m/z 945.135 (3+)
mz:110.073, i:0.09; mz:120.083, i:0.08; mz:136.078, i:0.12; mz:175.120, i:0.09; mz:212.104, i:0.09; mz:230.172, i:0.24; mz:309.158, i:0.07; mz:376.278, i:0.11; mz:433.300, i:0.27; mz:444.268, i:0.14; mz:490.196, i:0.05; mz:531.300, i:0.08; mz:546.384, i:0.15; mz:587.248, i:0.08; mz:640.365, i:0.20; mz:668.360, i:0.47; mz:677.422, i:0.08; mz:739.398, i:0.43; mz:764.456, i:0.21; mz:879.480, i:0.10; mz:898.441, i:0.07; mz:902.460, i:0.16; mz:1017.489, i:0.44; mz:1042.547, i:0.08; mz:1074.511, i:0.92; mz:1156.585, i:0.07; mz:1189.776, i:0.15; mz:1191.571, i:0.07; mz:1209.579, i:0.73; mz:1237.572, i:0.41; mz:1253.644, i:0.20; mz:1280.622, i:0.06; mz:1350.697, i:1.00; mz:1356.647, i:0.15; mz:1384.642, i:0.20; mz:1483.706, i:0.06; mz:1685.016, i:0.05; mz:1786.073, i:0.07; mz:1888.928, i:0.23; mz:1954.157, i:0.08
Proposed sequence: [+229.1629]-VDSHAYDGYFVPPNYDSMIGK[+229.1629]
Match confidence: 0.99
PTMs: a TMT 6/10/11-plex tag on the N-terminus and a TMT 6/10/11-plex tag on K21; Matched intensity: 89%; Cleavages seen: 19 of 20; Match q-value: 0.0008; Observed mass: 2832.383 Da; Residues the ladder does not order: V1-D2
Assignments:
110.07: imm(H)
120.08: imm(F)
136.08: imm(Y)
212.10: int(PN)
230.17: cleaved tag
309.16: int(PPN)
376.28: y1
433.30: y2
444.27: b2
490.20: int(PNYD)
531.30: b3
546.38: y3
587.25: int(PPNYD)
640.37: a4
668.36: b4
677.42: y4
739.40: b5
764.46: y5
879.48: y6
902.46: b6
1017.49: b7
1042.55: y7
1074.51: b8
1156.59: y8
1209.58: a9
1237.57: b9
1253.64: y9
1350.70: y10
1356.65: a10
1384.64: b10
1483.71: b11

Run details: Taxonomy: Cupriavidus necator H16. Recorded for this sample: strain: H16; material: cells. Proteolysis was carried out with trypsin. Data acquired on Q Exactive. Charge deconvolution was applied to those fragments whose charge was readable.